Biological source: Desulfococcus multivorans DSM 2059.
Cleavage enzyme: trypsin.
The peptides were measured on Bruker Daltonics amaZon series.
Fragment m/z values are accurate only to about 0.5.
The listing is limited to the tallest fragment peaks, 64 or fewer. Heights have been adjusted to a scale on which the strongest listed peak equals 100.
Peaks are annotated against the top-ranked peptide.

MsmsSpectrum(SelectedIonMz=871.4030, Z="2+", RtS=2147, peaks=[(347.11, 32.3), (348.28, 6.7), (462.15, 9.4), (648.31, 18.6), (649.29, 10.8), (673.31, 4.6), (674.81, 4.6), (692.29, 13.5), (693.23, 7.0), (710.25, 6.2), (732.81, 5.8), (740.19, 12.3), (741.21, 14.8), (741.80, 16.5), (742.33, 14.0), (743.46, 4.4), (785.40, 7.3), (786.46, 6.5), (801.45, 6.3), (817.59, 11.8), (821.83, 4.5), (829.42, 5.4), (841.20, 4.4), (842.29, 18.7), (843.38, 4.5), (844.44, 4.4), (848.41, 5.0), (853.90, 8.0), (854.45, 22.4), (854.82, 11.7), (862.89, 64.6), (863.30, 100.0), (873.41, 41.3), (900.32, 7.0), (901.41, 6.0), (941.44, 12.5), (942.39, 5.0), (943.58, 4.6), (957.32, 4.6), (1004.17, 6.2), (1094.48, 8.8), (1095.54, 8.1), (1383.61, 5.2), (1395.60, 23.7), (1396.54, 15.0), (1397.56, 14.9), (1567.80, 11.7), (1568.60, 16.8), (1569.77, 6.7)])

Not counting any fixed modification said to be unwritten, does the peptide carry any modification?
None.

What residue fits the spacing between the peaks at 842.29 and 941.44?
The spacing of 99.15 matches valine (V), whose residue mass is 99.07.

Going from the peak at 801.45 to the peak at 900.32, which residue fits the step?
Gap of 98.87 observed, consistent with residue mass 99.07 for valine (V).

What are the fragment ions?
347.11 is y3 +GDR, 462.15 is y4 +D, 648.31 is y6 +GE, 785.40 is y7 +H, 842.29 is y8 +G, 941.44 is y9 +V, 1383.61 is y13, 692.29 is y13^2, 741.80 is y14^2 +V, 673.31 is b6, 801.45 is b7 +Q, 900.32 is b8 +V, 957.32 is b9 +G, 1094.48 is b10 +H, 1395.60 is b13 +GED, 1567.80 is b15 +GD, 732.81 is y14-H2O^2, 863.30 is precursor-NH3^2, 843.38 is y8 13C, 942.39 is y9 13C, 1396.54 is b13 13C

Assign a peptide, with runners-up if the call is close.
  MQVGQEQVGHGEDGDR, high, 99%

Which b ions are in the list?
b6, b7, b8, b9, b10, b13 and b15.

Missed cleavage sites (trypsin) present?
No missed sites.